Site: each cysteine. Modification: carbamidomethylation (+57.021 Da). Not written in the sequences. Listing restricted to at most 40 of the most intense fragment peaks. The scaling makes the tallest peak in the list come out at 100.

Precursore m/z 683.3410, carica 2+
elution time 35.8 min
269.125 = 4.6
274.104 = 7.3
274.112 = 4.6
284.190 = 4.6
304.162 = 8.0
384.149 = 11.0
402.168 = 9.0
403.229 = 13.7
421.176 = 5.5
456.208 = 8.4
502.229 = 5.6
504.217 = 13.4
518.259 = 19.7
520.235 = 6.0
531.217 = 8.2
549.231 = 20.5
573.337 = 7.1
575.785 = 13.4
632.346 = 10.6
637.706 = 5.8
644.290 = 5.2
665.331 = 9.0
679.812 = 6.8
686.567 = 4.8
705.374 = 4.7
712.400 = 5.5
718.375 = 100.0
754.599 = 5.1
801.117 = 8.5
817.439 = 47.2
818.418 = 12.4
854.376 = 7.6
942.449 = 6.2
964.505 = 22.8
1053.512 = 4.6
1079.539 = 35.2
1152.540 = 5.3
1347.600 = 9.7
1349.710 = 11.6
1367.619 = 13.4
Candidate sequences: {"GASADFVSLDVER": 0.99}
Molecular formula: C58H92N16O22 | Monoisotopic mass: 1364.6572 Da | Error: +7.5 ppm | Matched intensity: 64% | Bonds covered: 8 of 12 | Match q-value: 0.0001 | Protein's organism: Brucella abortus | Precursor neutral mass: 1364.667 Da | Order not shown by the fragments: G1-S3, S8-L9, E12-R13
What each peak is: y2 = 304.162, y3 = 403.229, y4 = 518.259, y6 = 718.375, y7 = 817.439, y8 = 964.505, y9 = 1079.539, y10++ = 575.785, b5 = 402.168, b6 = 549.231, b4-H2O = 269.125, b5-H2O = 384.149, b6-H2O = 531.217, int(SAD) = 274.104, int(SADF) = 421.176

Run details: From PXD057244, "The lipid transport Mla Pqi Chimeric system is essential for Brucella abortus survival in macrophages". Sample from Brucella abortus. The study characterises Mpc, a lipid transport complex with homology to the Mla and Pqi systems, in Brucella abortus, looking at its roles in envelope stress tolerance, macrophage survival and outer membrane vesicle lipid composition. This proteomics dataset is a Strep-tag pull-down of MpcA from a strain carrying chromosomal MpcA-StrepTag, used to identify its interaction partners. The sample: material: cell lysate; extract: Strep-tag affinity pull-down of MpcA (MagStrep XT beads). The protease used was trypsin. The instrument used was timsTOF Pro.